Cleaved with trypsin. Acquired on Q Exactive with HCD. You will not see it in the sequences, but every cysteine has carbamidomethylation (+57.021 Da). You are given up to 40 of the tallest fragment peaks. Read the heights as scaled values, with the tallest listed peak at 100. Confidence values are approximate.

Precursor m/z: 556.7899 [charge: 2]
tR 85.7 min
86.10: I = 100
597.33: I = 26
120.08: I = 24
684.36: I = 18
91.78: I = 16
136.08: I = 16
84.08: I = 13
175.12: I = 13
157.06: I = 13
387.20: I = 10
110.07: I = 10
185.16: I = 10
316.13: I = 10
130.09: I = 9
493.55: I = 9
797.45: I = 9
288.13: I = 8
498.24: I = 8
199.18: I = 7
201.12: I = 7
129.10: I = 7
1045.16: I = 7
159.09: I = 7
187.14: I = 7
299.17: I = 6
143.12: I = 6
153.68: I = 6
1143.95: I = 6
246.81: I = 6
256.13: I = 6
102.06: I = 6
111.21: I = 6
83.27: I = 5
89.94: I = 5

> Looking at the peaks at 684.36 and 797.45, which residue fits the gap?
The residue mass of leucine or isoleucine (L/I) is 113.08, which matches the gap of 113.09.

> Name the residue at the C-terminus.
The residue is arginine (R).

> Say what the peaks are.
m/z 86.10: imm. L/I
m/z 597.33: y5
m/z 684.36: y6
m/z 175.12: y1
m/z 387.20: y3
m/z 316.13: b2
m/z 797.45: y7
m/z 288.13: a2
m/z 498.24: b4-18
m/z 201.12: internal LS
m/z 159.09: imm. W
m/z 299.17: y5^2
m/z 102.06: a1

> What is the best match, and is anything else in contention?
{"EWLSPLPDR": 0.99}

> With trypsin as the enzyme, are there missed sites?
Zero.